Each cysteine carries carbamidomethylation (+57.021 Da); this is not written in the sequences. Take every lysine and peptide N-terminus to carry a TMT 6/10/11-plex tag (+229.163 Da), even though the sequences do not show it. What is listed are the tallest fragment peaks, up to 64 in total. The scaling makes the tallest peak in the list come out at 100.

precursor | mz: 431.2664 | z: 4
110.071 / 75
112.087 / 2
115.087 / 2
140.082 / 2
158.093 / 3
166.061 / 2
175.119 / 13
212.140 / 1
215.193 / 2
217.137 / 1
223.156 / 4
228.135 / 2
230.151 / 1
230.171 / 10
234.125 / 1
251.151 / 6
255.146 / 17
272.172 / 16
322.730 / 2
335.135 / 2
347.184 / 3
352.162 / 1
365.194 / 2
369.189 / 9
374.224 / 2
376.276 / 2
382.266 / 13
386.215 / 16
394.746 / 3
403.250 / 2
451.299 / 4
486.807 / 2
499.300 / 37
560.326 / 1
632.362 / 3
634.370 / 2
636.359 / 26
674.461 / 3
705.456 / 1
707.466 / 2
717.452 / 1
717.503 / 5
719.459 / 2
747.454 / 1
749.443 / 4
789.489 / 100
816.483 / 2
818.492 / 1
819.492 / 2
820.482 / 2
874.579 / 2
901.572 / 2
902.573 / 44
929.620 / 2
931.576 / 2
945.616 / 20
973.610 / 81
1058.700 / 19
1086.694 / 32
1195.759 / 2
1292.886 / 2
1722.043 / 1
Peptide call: SKDIALHLNPR (0.99)
Modified residues: only the fixed ones
Monoisotopic mass: 1721.0354 Da
Share of listed intensity explained: 87%
Protein match: Galectin-8 (LGALS8, O00214)
Precursor neutral mass: 1721.036 Da
Annotated peaks: {"175.119": "y1", "272.172": "y2", "386.215": "y3", "499.300": "y4", "636.359": "y5", "749.443": "y6", "820.482": "y7", "674.461": "b2", "789.489": "b3", "902.573": "b4", "973.610": "b5", "1086.694": "b6", "158.093": "y1-NH3", "255.146": "y2-NH3", "369.189": "y3-NH3", "874.579": "a4", "945.616": "a5", "1058.700": "a6", "1722.043": "prec", "223.156": "LH-CO internal", "228.135": "LN internal", "251.151": "LH internal", "365.194": "HLN internal", "110.071": "imm H", "112.087": "imm R-NH3", "230.171": "whole tag"}

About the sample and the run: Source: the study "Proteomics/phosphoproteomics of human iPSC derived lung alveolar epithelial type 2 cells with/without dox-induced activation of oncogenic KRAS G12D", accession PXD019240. The biological source of the sample is Homo sapiens. Conditions of this sample: strain: iPSC line with NKX2-1 GFP and SFTPC tdTomato reporters; material: iPSC-derived alveolar epithelial type 2 cells; genotype: doxycycline-inducible KRAS G12D in AAVS1; extract: whole proteome; tmt mix: doxycycline vs vehicle. Protease: trypsin. Tandem mass spectra were obtained on Q Exactive HF-X. Fragment m/z values are singly charged equivalents where a charge could be assigned, and as recorded otherwise.